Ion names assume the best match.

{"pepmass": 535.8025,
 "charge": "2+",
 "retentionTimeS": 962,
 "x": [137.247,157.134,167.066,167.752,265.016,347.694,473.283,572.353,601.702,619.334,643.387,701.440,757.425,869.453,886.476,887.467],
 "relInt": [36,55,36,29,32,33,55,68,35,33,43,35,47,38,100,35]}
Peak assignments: 473.283 [y4]; 572.353 [y5]; 643.387 [y6]; 757.425 [y7]; 886.476 [y8]; 869.453 [y8-17]; 157.134 [a2]
Peptide candidates: {"AIENAVGQLR": "very strong"}
PTMs: none | Formula: C45H79N15O15 | Theoretical neutral mass: 1069.5880 Da | Error: +2.3 ppm | Matched intensity: 57% | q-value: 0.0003 | From protein: cysteine desulfurase (CPZ25_005355, A0A4P9C5W5) | Taxon: Eubacterium maltosivorans | Order taken from the database: A1-I2, G7-R10

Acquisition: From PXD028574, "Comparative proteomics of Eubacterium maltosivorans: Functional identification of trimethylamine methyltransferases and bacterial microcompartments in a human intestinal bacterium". The sample was taken from Eubacterium maltosivorans. Conditions of this sample: material: cells; medium: basal medium with 2.5 g/L peptone and 2.5 g/L yeast extract; treatment: carnitine; dose: 20 mM; time: late exponential phase. Proteins were cut into peptides with trypsin. Acquisition details: instrument Orbitrap Exploris 480, fragmentation HCD.